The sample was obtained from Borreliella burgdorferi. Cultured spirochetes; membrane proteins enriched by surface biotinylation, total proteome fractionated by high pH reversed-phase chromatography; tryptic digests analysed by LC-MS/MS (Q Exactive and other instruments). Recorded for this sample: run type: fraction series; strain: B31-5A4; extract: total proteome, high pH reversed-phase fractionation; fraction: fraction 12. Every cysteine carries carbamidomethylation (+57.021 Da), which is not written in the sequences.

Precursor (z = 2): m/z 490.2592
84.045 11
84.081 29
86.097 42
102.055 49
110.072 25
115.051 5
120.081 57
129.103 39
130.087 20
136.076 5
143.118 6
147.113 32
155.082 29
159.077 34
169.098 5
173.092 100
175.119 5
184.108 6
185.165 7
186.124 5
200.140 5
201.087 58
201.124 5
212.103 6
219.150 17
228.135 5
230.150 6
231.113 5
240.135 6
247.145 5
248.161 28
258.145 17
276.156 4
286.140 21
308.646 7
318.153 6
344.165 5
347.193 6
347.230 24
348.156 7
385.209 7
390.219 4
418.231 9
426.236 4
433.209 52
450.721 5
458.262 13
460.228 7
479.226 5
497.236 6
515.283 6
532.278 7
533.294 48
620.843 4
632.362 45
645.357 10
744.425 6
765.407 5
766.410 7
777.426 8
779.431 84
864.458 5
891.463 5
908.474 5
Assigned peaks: none
Best candidate: none found